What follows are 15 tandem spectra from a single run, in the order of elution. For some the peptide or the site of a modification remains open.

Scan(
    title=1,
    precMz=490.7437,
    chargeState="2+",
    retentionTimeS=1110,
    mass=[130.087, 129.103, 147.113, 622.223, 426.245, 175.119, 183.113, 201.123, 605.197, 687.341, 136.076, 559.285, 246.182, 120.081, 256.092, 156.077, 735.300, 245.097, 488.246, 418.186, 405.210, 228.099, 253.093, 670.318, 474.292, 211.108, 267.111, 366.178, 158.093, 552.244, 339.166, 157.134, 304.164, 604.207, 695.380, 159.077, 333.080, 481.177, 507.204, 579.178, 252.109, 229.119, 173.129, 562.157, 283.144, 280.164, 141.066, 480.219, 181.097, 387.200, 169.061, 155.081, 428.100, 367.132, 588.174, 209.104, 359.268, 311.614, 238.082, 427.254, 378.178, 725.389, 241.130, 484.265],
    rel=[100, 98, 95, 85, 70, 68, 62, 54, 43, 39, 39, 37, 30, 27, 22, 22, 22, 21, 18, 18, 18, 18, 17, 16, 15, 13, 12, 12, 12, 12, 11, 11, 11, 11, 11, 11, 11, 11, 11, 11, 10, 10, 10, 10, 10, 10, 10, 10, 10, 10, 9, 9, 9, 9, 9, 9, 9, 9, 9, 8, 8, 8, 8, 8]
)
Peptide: [+26.0157]-DNNHDLVK [medium]
Peak labels: 130.087 -> y1-NH3+ | 129.103 -> y1-H2O+ | 147.113 -> y1+ | 622.223 -> b5+ | 605.197 -> b5-NH3+ | 246.182 -> y2+ | 256.092 -> b2+ | 735.300 -> b6+ | 245.097 -> b4-H2O++ | 228.099 -> a2+ | 474.292 -> y4+ | 366.178 -> internal HDL | 604.207 -> b5-H2O+ | 481.177 -> internal NNHD | 480.219 -> internal NHDL | 359.268 -> y3+ | 311.614 -> b5++ | 238.082 -> b2-H2O+ | 725.389 -> y6+

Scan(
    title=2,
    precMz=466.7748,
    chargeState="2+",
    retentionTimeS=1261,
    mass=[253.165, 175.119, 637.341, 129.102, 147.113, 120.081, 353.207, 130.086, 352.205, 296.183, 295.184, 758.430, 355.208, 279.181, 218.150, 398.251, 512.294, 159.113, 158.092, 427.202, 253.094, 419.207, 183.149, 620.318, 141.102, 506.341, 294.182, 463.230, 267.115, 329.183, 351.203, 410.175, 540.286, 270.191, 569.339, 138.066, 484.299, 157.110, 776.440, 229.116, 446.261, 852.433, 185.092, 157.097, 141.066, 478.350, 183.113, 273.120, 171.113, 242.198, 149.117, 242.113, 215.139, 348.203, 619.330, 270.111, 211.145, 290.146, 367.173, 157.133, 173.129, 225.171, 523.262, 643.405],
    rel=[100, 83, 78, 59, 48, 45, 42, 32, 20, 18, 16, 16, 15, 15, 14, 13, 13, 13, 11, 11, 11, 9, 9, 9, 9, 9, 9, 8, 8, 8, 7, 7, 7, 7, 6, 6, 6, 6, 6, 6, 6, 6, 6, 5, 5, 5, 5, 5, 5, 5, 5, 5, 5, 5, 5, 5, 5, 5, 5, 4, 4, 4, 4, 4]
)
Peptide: [+26.0157]-IRPLHDR [fairly high]
Precursor mass error: -0.1 ppm
Explained intensity: 31%
Protein's organism: Proteus mirabilis
Peak labels: 175.119 -> y1+ | 637.341 -> y5+ | 758.430 -> b6+ | 279.181 -> b2-NH3+ | 158.092 -> y1-NH3+ | 427.202 -> y3+ | 620.318 -> y5-NH3+ | 506.341 -> b4+ | 463.230 -> internal PLHD | 410.175 -> y3-NH3+ | 540.286 -> y4+ | 478.350 -> a4+ | 273.120 -> y2-NH3+ | 348.203 -> internal PLH | 619.330 -> y5-H2O+ | 290.146 -> y2+ | 523.262 -> y4-NH3+ | 643.405 -> b5+

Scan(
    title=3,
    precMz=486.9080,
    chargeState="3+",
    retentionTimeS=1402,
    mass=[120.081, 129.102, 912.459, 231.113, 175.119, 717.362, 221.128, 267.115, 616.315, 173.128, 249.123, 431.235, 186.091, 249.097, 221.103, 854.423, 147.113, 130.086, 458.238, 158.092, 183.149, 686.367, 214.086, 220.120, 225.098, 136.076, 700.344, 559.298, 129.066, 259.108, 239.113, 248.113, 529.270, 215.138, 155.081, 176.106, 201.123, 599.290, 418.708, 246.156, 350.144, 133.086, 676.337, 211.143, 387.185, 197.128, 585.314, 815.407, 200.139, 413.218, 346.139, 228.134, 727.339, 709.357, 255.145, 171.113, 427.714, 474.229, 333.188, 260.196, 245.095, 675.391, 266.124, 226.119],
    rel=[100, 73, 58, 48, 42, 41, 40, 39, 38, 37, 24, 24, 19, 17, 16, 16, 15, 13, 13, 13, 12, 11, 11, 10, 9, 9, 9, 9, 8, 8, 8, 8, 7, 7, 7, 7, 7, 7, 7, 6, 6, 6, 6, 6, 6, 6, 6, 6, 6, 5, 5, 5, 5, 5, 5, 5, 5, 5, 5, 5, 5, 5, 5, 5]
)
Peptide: EFSLQHTGQGQAR [high]
Precursor mass error: +0.7 ppm
Explained intensity: 35%
Protein's organism: Proteus mirabilis
Peak labels: 120.081 -> Imm-F | 175.119 -> y1+ | 717.362 -> y7+ | 616.315 -> y6+ | 249.123 -> a2+ | 431.235 -> y4+ | 854.423 -> y8+ | 158.092 -> y1-NH3+ | 559.298 -> y5+ | 259.108 -> b2-H2O+ | 599.290 -> y6-NH3+ | 418.708 -> y8-H2O++ | 246.156 -> y2+ | 346.139 -> b3-H2O+ | 427.714 -> y8++

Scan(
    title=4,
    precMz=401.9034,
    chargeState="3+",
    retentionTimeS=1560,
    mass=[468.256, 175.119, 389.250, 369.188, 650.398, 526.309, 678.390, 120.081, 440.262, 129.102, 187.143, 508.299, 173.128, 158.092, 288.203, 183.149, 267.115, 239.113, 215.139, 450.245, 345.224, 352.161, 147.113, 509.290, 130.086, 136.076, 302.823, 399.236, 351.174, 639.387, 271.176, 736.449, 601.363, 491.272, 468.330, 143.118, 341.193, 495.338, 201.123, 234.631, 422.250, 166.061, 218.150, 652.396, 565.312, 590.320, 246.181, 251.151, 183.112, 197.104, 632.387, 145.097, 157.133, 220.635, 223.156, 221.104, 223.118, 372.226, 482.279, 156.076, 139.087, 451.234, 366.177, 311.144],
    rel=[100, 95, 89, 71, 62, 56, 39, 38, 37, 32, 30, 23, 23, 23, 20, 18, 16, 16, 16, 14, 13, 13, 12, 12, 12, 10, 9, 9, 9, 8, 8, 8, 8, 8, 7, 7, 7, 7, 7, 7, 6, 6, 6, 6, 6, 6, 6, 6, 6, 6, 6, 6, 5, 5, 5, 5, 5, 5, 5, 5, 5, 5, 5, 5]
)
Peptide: [+26.0157]-EGRVPLHTLR [fairly high]
Precursor mass error: -0.0 ppm
Explained intensity: 69%
Protein's organism: Proteus mirabilis
Peak labels: 468.256 -> b4+ | 175.119 -> y1+ | 389.250 -> y3+ | 369.188 -> b3+ | 650.398 -> a6+ | 526.309 -> y4+ | 678.390 -> b6+ | 440.262 -> a4+ | 187.143 -> internal TL-CO | 508.299 -> y4-H2O+ | 158.092 -> y1-NH3+ | 288.203 -> y2+ | 239.113 -> internal HT | 215.139 -> internal TL | 450.245 -> b4-H2O+ | 352.161 -> b3-NH3+ | 351.174 -> b3-H2O+ | 639.387 -> y5+ | 271.176 -> y2-NH3+ | 736.449 -> y6+ | 341.193 -> a3+ | 234.631 -> b4++ | 565.312 -> b5+ | 251.151 -> internal LH | 223.156 -> internal LH-CO | 221.104 -> internal HT-H2O | 372.226 -> y3-NH3+ | 451.234 -> b4-NH3+

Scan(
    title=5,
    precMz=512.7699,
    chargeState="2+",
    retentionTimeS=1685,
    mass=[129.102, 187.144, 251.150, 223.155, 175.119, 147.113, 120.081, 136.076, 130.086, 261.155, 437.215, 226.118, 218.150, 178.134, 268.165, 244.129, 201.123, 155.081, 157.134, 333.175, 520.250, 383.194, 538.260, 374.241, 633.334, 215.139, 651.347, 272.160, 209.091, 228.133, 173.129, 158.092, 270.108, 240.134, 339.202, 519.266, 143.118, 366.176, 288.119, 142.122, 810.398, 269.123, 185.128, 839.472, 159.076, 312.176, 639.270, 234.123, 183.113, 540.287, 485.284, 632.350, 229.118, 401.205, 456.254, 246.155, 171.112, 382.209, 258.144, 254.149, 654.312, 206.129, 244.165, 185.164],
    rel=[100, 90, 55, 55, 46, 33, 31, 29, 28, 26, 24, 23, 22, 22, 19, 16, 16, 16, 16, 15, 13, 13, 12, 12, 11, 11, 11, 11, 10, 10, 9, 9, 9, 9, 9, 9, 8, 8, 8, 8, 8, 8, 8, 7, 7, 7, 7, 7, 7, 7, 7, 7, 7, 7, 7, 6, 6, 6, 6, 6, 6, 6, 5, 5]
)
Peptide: TIGVASYN[+0.9840]AK [high]
Precursor mass error: +1.5 ppm
Explained intensity: 39%
Protein's organism: Proteus mirabilis
Peak labels: 129.102 -> y1-H2O+ | 187.144 -> a2+ | 147.113 -> y1+ | 136.076 -> Imm-Y | 130.086 -> y1-NH3+ | 218.150 -> y2+ | 201.123 -> y2-NH3+ | 333.175 -> y3+ | 215.139 -> b2+ | 272.160 -> b3+ | 228.133 -> internal GVA | 240.134 -> internal VAS-H2O | 810.398 -> y8+ | 258.144 -> internal VAS | 254.149 -> b3-H2O+ | 654.312 -> y6+ | 244.165 -> a3+

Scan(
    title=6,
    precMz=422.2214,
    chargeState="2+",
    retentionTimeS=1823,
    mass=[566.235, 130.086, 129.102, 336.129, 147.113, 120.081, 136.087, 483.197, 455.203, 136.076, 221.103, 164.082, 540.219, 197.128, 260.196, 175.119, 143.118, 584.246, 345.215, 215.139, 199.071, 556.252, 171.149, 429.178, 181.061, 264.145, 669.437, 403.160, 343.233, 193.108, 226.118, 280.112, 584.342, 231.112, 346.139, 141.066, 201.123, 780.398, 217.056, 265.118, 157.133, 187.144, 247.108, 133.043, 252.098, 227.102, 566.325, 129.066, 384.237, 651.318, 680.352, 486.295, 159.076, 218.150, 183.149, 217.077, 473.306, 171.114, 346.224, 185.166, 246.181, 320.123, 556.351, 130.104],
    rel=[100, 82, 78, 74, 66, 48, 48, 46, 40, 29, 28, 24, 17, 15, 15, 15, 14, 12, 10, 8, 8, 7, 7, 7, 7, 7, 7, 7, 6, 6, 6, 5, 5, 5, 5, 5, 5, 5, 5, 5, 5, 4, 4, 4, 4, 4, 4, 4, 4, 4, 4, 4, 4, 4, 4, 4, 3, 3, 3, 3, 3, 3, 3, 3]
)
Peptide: [+26.0157]-HGDFTIK [fairly high]
Precursor mass error: -0.5 ppm
Explained intensity: 73%
Protein's organism: Proteus mirabilis
Peak labels: 566.235 -> b5-H2O+ | 130.086 -> y1-NH3+ | 129.102 -> y1-H2O+ | 336.129 -> b3+ | 147.113 -> y1+ | 120.081 -> Imm-F | 136.087 -> a1+ | 483.197 -> b4+ | 455.203 -> a4+ | 221.103 -> b2+ | 164.082 -> b1+ | 197.128 -> internal TI-H2O | 260.196 -> y2+ | 584.246 -> b5+ | 215.139 -> internal TI | 556.252 -> a5+ | 343.233 -> y3-H2O+ | 193.108 -> a2+ | 187.144 -> internal TI-CO | 320.123 -> internal GDF | 130.104 -> y1-H2O+ isotope

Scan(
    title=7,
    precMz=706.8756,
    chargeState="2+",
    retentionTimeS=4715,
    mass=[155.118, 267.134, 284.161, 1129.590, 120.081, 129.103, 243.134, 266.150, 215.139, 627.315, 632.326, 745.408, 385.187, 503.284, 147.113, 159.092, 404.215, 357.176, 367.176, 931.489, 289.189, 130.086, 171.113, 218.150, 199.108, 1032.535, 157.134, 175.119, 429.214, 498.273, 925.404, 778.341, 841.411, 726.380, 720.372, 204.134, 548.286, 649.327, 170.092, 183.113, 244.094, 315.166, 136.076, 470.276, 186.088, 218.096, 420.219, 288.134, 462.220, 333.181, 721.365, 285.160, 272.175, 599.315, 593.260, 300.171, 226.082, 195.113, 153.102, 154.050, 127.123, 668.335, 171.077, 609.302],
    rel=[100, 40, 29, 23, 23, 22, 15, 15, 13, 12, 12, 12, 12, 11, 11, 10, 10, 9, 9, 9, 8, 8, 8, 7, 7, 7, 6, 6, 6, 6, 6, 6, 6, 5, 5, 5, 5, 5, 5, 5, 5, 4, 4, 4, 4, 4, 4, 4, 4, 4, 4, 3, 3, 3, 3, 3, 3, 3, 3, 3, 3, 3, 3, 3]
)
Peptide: [+26.0157]-EKPTWLEVDAAK [medium]
Peak labels: 267.134 -> b2-NH3+ | 284.161 -> b2+ | 1129.590 -> y10+ | 129.103 -> y1-H2O+ | 266.150 -> b2-H2O+ | 627.315 -> internal PTWLE | 632.326 -> y6+ | 745.408 -> y7+ | 385.187 -> internal PTW | 503.284 -> y5+ | 147.113 -> y1+ | 159.092 -> Imm-W | 404.215 -> y4+ | 357.176 -> internal VDAA | 367.176 -> internal PTW-H2O | 931.489 -> y8+ | 289.189 -> y3+ | 130.086 -> y1-NH3+ | 218.150 -> y2+ | 1032.535 -> y9+ | 429.214 -> internal WLE | 498.273 -> internal PTWL | 726.380 -> internal PTWLEV | 668.335 -> b5+

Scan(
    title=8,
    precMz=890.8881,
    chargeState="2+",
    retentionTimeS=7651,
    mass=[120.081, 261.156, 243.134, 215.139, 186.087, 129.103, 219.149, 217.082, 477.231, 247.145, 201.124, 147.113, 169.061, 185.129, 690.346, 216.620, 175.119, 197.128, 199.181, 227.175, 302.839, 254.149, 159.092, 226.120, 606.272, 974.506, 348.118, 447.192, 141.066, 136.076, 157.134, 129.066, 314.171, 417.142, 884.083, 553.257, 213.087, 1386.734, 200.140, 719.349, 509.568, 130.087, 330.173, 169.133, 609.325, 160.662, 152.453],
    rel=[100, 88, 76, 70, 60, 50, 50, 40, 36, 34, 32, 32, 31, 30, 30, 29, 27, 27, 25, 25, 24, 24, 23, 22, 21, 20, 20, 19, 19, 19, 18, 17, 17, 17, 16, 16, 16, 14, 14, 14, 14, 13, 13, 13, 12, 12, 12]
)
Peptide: ANLDDWDTMIETN[+0.9840]NK [fairly high]
Precursor mass error: -0.3 ppm
Explained intensity: 28%
Protein's organism: Proteus mirabilis
Peak labels: 261.156 -> y2+ | 186.087 -> b2+ | 129.103 -> y1-H2O+ | 477.231 -> y4+ | 147.113 -> y1+ | 169.061 -> b2-NH3+ | 159.092 -> Imm-W | 606.272 -> y5+ | 417.142 -> internal DDW | 130.087 -> y1-NH3+

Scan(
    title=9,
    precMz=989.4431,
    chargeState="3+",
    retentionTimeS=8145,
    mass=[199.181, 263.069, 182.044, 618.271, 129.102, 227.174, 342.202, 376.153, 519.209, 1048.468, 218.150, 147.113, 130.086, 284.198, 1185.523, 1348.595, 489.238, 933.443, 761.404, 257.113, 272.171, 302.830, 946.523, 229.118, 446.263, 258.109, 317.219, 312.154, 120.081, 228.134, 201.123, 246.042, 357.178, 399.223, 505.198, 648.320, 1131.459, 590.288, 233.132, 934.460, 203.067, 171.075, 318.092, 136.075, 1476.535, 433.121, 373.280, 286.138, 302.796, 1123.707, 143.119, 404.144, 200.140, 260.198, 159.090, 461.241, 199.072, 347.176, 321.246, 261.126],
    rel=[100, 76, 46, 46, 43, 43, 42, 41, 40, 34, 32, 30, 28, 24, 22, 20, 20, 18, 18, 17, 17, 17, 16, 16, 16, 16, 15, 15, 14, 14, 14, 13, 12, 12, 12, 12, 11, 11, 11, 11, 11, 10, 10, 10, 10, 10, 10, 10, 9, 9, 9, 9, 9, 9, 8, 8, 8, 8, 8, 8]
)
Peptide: LIDM[+15.9949]LEDSDDVQEVYHN[+0.9840]GDISDEVAK [fairly high]
Precursor mass error: +1.8 ppm
Explained intensity: 53%
Protein's organism: Proteus mirabilis
Peak labels: 199.181 -> a2+ | 129.102 -> y1-H2O+ | 227.174 -> b2+ | 342.202 -> b3+ | 376.153 -> internal IDM[+15.9949] | 1048.468 -> b9+ | 218.150 -> y2+ | 147.113 -> y1+ | 130.086 -> y1-NH3+ | 1185.523 -> y11+ | 1348.595 -> y12+ | 489.238 -> b4+ | 933.443 -> y9+ | 761.404 -> y7+ | 446.263 -> y4+ | 317.219 -> y3+ | 201.123 -> y2-NH3+ | 357.178 -> internal VQE | 505.198 -> internal DM[+15.9949]LE | 648.320 -> y6+ | 318.092 -> internal DSD | 136.075 -> Imm-Y | 433.121 -> internal DSDD | 286.138 -> internal GDI | 200.140 -> y2-H2O+ | 461.241 -> a4+

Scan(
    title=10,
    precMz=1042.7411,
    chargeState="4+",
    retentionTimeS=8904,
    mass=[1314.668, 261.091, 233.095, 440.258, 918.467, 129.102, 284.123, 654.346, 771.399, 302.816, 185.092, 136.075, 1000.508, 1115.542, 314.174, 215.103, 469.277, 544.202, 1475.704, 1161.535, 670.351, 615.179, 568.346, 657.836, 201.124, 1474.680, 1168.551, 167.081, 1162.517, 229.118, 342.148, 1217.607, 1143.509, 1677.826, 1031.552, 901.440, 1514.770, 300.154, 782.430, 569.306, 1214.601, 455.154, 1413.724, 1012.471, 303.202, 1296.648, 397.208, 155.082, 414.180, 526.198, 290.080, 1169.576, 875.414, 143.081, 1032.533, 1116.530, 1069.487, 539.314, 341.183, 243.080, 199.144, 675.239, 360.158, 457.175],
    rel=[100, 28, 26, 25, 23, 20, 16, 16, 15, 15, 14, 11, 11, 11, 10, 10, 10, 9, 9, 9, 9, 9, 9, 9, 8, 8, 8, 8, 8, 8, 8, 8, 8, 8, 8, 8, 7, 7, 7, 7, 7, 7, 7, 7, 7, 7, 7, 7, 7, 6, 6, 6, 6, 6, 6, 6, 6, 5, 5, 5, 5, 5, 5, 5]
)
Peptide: EMVDSMKPGSVVVDLAAQN[+0.9840]GGNC[+57.0215]EYTVPGEIFTTEHGVK as its M+1 isotope [medium]
Peak labels: 1314.668 -> y12+ | 261.091 -> b2+ | 233.095 -> a2+ | 440.258 -> y4+ | 918.467 -> y8+ | 129.102 -> y1-H2O+ | 284.123 -> internal PGE | 771.399 -> y7+ | 136.075 -> Imm-Y | 215.103 -> internal VD | 544.202 -> b5-H2O+ | 1161.535 -> b11+ | 670.351 -> y6+ | 657.836 -> y12++ | 201.124 -> internal TV | 1474.680 -> b14+ | 229.118 -> internal DL | 342.148 -> b3-H2O+ | 1217.607 -> y11+ | 1143.509 -> b11-H2O+ | 1677.826 -> y15+ | 1031.552 -> y9+ | 901.440 -> y8-NH3+ | 1514.770 -> y14+ | 300.154 -> internal DLA | 569.306 -> y5+ | 1413.724 -> y13+ | 303.202 -> y3+ | 1296.648 -> y12-H2O+ | 397.208 -> internal PGEI | 155.082 -> internal PG | 290.080 -> internal C[+57.0215]E | 143.081 -> internal AA | 1069.487 -> y19++ | 539.314 -> internal PGSVVV | 341.183 -> internal PGSV | 243.080 -> b2-H2O+ | 199.144 -> internal VV | 675.239 -> b6-H2O+ | 360.158 -> b3+ | 457.175 -> b4-H2O+

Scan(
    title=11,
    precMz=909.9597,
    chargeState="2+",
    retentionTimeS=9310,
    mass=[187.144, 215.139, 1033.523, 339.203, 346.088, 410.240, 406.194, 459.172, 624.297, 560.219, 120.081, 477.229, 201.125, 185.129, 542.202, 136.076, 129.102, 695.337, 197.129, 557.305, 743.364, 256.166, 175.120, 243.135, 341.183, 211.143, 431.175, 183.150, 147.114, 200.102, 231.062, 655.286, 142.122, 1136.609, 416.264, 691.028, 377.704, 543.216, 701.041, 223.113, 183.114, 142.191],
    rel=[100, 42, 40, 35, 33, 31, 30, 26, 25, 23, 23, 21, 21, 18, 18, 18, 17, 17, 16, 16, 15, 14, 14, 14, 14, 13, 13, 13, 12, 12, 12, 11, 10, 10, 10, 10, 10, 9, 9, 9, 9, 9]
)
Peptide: TIDDDILPLQAFAN[+0.9840]GSK [fairly high]
Precursor mass error: +0.1 ppm
Explained intensity: 71%
Protein's organism: Proteus mirabilis
Peak labels: 187.144 -> a2+ | 215.139 -> b2+ | 1033.523 -> y10+ | 339.203 -> internal PLQ | 346.088 -> internal DDD | 410.240 -> internal PLQA | 406.194 -> y4+ | 459.172 -> internal IDDD | 624.297 -> y6+ | 560.219 -> b5+ | 120.081 -> Imm-F | 477.229 -> y5+ | 542.202 -> b5-H2O+ | 129.102 -> y1-H2O+ | 695.337 -> y7+ | 197.129 -> b2-H2O+ | 557.305 -> internal PLQAF | 211.143 -> internal LP | 183.150 -> internal LP-CO | 147.114 -> y1+ | 200.102 -> internal QA | 231.062 -> internal DD | 655.286 -> b6-H2O+

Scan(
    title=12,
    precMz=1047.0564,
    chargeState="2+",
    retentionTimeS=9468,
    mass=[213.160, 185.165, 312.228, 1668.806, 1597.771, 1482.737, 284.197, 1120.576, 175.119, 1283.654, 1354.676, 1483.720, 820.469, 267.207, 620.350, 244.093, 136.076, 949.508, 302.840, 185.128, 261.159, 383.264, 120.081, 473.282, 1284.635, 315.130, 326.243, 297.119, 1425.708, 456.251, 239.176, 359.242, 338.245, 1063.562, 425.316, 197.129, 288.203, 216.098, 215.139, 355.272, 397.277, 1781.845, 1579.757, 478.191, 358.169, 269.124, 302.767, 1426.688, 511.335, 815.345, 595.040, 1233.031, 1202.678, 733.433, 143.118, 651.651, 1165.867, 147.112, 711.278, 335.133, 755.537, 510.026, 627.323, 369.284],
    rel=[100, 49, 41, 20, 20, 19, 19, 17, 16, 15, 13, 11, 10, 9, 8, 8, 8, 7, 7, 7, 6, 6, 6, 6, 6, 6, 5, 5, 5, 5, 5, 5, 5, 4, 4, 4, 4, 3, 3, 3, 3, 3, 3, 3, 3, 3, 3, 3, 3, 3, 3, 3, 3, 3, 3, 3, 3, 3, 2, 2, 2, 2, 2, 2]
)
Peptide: VLVIAN[+0.9840]GAAYGNESLFNALR [fairly high]
Precursor mass error: +1.4 ppm
Explained intensity: 79%
Protein's organism: Proteus mirabilis
Peak labels: 213.160 -> b2+ | 185.165 -> a2+ | 312.228 -> b3+ | 1668.806 -> y16+ | 1597.771 -> y15+ | 1482.737 -> y14+ | 284.197 -> internal VIA | 1120.576 -> y10+ | 175.119 -> y1+ | 1283.654 -> y11+ | 1354.676 -> y12+ | 820.469 -> y7+ | 620.350 -> y5+ | 244.093 -> internal NE | 136.076 -> Imm-Y | 949.508 -> y8+ | 185.128 -> internal IA | 261.159 -> internal LF | 120.081 -> Imm-F | 473.282 -> y4+ | 315.130 -> internal AN[+0.9840]GA | 326.243 -> internal LVI | 1425.708 -> y13+ | 456.251 -> y4-NH3+ | 359.242 -> y3+ | 1063.562 -> y9+ | 425.316 -> b4+ | 288.203 -> y2+ | 216.098 -> internal NE-CO | 1579.757 -> y15-H2O+ | 733.433 -> y6+ | 335.133 -> internal YGN

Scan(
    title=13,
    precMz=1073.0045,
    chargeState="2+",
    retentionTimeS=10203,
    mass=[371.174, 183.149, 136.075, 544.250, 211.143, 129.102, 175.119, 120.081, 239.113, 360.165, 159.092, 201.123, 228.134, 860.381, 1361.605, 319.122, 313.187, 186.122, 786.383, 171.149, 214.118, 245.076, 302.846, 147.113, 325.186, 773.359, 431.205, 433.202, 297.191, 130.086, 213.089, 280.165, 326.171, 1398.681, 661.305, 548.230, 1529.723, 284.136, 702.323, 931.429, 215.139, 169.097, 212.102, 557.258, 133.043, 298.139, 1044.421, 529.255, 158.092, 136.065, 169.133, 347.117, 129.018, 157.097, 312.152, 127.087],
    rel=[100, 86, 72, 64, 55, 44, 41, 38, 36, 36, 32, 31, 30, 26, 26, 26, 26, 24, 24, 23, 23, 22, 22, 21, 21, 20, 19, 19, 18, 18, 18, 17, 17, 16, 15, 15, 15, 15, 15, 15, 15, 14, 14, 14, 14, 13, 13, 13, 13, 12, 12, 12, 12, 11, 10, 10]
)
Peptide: GGIPIC[+57.0215]WPWFASAGTPSHGF [fairly high]
Precursor mass error: +0.3 ppm
Explained intensity: 35%
Protein's organism: Proteus mirabilis
Peak labels: 371.174 -> internal PIC[+57.0215] | 544.250 -> y5+ | 120.081 -> Imm-F | 360.165 -> y3+ | 159.092 -> Imm-W | 228.134 -> b3+ | 860.381 -> y9+ | 1361.605 -> y13+ | 325.186 -> b4+ | 773.359 -> y8+ | 431.205 -> internal PWF | 297.191 -> a4+ | 1529.723 -> y14-H2O+ | 702.323 -> y7+ | 931.429 -> y10+ | 133.043 -> Imm-C(cam)

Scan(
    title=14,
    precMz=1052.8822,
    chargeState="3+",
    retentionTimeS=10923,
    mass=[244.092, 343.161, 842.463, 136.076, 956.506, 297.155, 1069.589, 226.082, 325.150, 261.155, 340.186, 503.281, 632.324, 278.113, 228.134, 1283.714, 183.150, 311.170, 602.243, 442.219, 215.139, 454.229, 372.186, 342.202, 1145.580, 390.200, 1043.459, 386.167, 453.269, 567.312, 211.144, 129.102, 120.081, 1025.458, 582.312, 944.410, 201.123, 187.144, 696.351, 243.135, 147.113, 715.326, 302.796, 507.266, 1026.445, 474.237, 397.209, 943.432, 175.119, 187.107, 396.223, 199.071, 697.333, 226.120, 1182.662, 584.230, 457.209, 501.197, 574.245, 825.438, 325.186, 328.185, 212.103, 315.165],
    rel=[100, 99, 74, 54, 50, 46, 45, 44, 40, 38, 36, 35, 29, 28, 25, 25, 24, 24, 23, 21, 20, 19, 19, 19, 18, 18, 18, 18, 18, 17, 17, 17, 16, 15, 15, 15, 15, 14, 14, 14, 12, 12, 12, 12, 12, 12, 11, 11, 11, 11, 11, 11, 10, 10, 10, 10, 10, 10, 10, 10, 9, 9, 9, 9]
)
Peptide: ENVVTDN[+0.9840]GNVILDVYNLTILNPIELENK [medium] / ENVVTDNGN[+0.9840]VILDVYNLTILNPIELENK [very low]
Protein's organism: Proteus mirabilis
Peak labels (top candidate): 244.092 -> b2+ | 343.161 -> b3+ | 842.463 -> y7+ | 136.076 -> Imm-Y | 956.506 -> y8+ | 1069.589 -> y9+ | 226.082 -> b2-H2O+ | 325.150 -> b3-H2O+ | 261.155 -> y2+ | 340.186 -> internal PIE | 503.281 -> y4+ | 632.324 -> y5+ | 278.113 -> internal YN | 228.134 -> internal NL | 1283.714 -> y11+ | 183.150 -> internal PI-CO | 215.139 -> internal LT | 454.229 -> internal NPIE | 372.186 -> y3-H2O+ | 342.202 -> internal ILD | 390.200 -> y3+ | 1043.459 -> b10+ | 386.167 -> internal N[+0.9840]GNV | 453.269 -> internal PIEL | 211.144 -> internal PI | 129.102 -> y1-H2O+ | 1025.458 -> b10-H2O+ | 582.312 -> internal PIELE | 201.123 -> internal VT | 187.144 -> internal LT-CO | 696.351 -> internal PIELEN | 243.135 -> y4-H2O++ | 147.113 -> y1+ | 1026.445 -> b10-NH3+ | 1182.662 -> y10+ | 825.438 -> y7-NH3+ | 325.186 -> internal LNP | 328.185 -> internal LDV | 212.103 -> internal NP | 315.165 -> a3+

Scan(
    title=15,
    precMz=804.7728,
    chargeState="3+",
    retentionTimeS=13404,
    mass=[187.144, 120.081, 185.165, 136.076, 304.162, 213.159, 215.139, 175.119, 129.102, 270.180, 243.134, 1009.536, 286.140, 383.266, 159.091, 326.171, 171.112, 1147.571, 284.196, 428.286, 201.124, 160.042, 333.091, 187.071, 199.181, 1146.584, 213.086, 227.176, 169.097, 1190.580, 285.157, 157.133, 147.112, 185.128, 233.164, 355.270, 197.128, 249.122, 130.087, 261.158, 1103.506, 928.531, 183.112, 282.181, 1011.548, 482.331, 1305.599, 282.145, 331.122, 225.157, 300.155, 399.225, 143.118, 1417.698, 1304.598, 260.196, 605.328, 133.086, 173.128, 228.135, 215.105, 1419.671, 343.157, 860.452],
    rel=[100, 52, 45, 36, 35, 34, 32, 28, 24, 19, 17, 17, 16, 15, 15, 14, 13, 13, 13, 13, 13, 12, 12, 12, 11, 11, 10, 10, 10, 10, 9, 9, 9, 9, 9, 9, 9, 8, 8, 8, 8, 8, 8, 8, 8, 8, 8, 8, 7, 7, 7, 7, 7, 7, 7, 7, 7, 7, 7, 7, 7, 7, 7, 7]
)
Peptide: VIVGLLLGEVIN[+0.9840]SNELKAEDER as its M+1 isotope [medium] / VIVGLLLGEVINSN[+0.9840]ELKAEDER as its M+1 isotope [very low]
Peak labels (top candidate): 185.165 -> a2+ | 304.162 -> y2+ | 213.159 -> b2+ | 175.119 -> y1+ | 1190.580 -> y10+ | 482.331 -> b5+ | 1305.599 -> y11+ | 860.452 -> y7+

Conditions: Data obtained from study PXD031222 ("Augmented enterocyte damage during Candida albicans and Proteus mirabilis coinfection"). Organisms in this study: Candida albicans and Proteus mirabilis HI4320. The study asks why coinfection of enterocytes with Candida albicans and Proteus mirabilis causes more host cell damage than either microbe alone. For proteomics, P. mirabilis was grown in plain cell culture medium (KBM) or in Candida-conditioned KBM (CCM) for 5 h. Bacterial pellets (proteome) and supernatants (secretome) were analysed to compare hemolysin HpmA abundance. Sample details: strain: HI4320; medium: KBM cell culture medium; treatment: none (unconditioned medium); time: 5 h. The proteins underwent trypsin digestion. The instrument was Q Exactive HF.